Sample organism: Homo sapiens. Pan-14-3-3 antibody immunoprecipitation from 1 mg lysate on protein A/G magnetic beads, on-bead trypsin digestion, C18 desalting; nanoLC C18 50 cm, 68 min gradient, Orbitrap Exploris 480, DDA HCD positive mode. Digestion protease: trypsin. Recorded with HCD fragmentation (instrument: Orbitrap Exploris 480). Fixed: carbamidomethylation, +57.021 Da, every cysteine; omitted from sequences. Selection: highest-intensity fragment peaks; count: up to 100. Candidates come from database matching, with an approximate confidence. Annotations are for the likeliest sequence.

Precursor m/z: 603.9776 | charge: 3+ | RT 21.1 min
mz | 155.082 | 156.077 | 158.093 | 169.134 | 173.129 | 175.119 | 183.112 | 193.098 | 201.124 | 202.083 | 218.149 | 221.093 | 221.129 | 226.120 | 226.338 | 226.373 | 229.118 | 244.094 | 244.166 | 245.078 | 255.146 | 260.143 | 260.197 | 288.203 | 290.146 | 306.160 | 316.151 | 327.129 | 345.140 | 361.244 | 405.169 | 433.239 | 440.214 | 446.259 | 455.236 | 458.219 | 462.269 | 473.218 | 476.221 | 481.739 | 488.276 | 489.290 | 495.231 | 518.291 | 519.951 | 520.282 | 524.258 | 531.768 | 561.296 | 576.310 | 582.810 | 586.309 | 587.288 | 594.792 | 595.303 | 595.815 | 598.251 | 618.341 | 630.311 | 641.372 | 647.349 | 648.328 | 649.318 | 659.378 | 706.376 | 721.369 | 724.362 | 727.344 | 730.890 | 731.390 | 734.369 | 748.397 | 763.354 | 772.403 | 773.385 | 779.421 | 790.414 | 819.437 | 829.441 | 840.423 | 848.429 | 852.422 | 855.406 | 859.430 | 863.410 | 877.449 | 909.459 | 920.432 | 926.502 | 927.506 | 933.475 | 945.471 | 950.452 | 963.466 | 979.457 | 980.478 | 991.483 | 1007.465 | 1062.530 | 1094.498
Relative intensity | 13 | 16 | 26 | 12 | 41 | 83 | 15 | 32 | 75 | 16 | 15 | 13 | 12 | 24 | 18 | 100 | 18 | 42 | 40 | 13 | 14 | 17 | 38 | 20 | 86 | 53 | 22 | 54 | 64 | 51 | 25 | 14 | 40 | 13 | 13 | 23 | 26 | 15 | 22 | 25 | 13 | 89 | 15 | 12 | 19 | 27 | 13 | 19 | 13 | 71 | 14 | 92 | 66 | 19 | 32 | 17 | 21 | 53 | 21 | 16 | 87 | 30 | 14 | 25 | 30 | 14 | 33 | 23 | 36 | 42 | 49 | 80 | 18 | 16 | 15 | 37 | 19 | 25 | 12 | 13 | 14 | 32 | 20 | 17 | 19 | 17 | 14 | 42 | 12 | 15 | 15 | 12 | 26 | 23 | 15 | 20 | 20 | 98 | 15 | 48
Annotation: y1-NH3 158.093, y1 175.119, y2 288.203, y4 462.269, b10++ 531.768, y5 576.310, b6-H2O 641.372, y6 647.349, b6 659.378, y7 748.397, b7-H2O 772.403, b7-NH3 773.385, b7 790.414, y8 819.437, b8-H2O 859.430, b8 877.449, y9 933.475, b9 991.483, b10 1062.530
Suggested sequence: KLNTTTMSNATANSSIR
Estimated confidence: 0.99
Mass error: +3.3 ppm
Share of listed intensity explained: 20%
Cleavages seen: 10 of 16
Source protein: Protein regulator of cytokinesis 1 (PRC1, O43663)
Location: 487-503
Species: Homo sapiens
Precursor neutral mass: 1808.911 Da
Order not fixed by the main ion series: K1-T6